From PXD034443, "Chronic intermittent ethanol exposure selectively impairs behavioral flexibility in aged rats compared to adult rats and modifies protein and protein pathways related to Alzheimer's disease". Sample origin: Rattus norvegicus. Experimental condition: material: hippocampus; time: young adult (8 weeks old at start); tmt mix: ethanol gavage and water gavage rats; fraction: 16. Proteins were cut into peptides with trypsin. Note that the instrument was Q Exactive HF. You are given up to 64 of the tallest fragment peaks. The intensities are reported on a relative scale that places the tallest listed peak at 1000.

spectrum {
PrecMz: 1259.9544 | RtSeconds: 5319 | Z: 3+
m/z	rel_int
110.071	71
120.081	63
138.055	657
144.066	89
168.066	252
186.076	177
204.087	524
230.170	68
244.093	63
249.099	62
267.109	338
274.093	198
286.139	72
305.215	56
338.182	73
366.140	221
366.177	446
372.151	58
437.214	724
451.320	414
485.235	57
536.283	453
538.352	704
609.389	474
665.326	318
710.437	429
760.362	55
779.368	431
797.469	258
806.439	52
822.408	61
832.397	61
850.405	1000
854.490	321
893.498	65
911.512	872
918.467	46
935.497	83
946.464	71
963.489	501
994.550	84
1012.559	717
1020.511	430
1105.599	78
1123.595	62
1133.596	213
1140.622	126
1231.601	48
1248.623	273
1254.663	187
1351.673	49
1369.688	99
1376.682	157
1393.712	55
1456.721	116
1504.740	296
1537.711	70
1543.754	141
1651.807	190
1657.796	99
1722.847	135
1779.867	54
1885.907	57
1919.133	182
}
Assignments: 451.320 (y1 +K[+304.2071]); 538.352 (y2 +S); 609.389 (y3 +A); 710.437 (y4 +T); 797.469 (y5 +S); 854.490 (y6 +G); 911.512 (y7 +G); 1012.559 (y8 +T); 1140.622 (y9 +Q); 1254.663 (y10 +N); 1369.688 (y11 +D); 1456.721 (y12 +S); 1543.754 (y13 +S); 1657.796 (y14 +N); 1885.907 (y16 +DL); 267.109 (b2 +[+42.0106]-SH); 366.177 (b3 +V); 437.214 (b4 +A); 536.283 (b5 +V); 665.326 (b6 +E); 779.368 (b7 +N); 850.405 (b8 +A); 963.489 (b9 +L); 1020.511 (b10 +G); 1133.596 (b11 +L); 1248.623 (b12 +D); 1376.682 (b13 +Q); 1504.740 (b14 +Q); 1651.807 (b15 +F); 1722.847 (b16 +A); 1779.867 (b17 +G); 893.498 (y7-18); 994.550 (y8-18); 1123.595 (y9-17); 1351.673 (y11-18); 249.099 (b2-18); 832.397 (b8-18); 946.464 (b9-17); 1231.601 (b12-17); 338.182 (a3); 822.408 (a8); 935.497 (a9); 1105.599 (a11); 244.093 (internal EN); 286.139 (internal GLD); 372.151 (internal DQQ); 485.235 (internal LDQQ); 110.071 (imm. H); 120.081 (imm. F); 305.215 (cleaved tag)
First choice: [+42.0106]-SHVAVENALGLDQQFAGLDLNSSDNQTGGSTASK[+304.2071] - 99%
Modified residues: acetylation on the N-terminus and a TMTpro tag on K34 | Chemical formula: C152[13C]7H254N44[15N]2O60 | Calculated mass: 3776.8414 Da | Precursor error: -0.0 ppm | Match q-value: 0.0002 | From protein: RNA helicase (Ddx3x, D4ADE8) | Neutral mass: 3776.841 Da